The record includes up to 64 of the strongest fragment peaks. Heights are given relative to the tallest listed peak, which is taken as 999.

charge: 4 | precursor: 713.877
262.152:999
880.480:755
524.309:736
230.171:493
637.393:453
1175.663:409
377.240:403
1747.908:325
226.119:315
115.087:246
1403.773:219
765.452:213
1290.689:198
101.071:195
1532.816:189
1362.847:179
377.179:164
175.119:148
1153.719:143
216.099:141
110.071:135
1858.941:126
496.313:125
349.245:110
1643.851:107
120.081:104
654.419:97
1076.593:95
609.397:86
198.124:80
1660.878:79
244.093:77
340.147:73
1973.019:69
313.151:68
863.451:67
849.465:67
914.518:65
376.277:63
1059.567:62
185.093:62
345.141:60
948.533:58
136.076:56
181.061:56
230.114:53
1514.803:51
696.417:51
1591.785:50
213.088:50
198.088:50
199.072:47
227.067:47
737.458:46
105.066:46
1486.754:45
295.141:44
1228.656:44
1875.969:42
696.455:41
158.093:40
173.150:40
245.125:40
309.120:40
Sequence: [TMT6plex]-FFLQDPQSQELDVQVK[TMT6plex]DDSR
Match probability: 0.99
Could also be: none in contention
Mods: a TMT 6/10/11-plex tag on the N-terminus and a TMT 6/10/11-plex tag on K16; Bonds covered: 18 of 19
Fragment ions:
262.152:999 y2+
880.480:755 b5+
524.309:736 b2+
230.171:493 cleaved tag
637.393:453 b3+
1175.663:409 y8+
377.240:403 b1+
1747.908:325 y13+
226.119:315 internal-PQ
115.087:246 ?
1403.773:219 y10+
765.452:213 b4+
1290.689:198 y9+
101.071:195 imm. Q
1532.816:189 y11+
1362.847:179 ?
377.179:164 y3+
175.119:148 y1+
1153.719:143 ?
216.099:141 internal-QS
110.071:135 ?
1858.941:126 y14-NH3+
496.313:125 a2+
349.245:110 a1+
1643.851:107 y12-NH3+
120.081:104 imm. F
654.419:97 ?
1076.593:95 y7+
609.397:86 a3+
198.124:80 internal-PQ-CO
1660.878:79 y12+
244.093:77 internal-QD
340.147:73 ?
1973.019:69 y15+
313.151:68 internal-PQS
863.451:67 b5-NH3+
849.465:67 y5+
914.518:65 ?
376.277:63 ?
1059.567:62 y7-NH3+
185.093:62 internal-DP-CO
345.141:60 internal-SQE
948.533:58 y6+
136.076:56 ?
181.061:56 ?
230.114:53 ?
1514.803:51 y11-H2O+
696.417:51 ?
1591.785:50 ?
213.088:50 internal-DP
198.088:50 internal-QS-H2O
199.072:47 ?
227.067:47 ?
737.458:46 a4+
105.066:46 ?
1486.754:45 ?
295.141:44 internal-PQS-H2O
1228.656:44 ?
1875.969:42 y14+
696.455:41 ?
158.093:40 y1-NH3+
173.150:40 ?
245.125:40 y2-NH3+
309.120:40 ?

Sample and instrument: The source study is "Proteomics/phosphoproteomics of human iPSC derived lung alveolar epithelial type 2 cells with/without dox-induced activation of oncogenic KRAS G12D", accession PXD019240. Organism: Homo sapiens. Recorded for this sample: strain: iPSC line with NKX2-1 GFP and SFTPC tdTomato reporters; material: iPSC-derived alveolar epithelial type 2 cells; genotype: doxycycline-inducible KRAS G12D in AAVS1; extract: whole proteome; tmt mix: doxycycline vs vehicle. The digest was prepared with trypsin. Recorded on Q Exactive HF-X. The peak lists were processed by MaxQuant, which moves fragments of known charge to their 1+ m/z.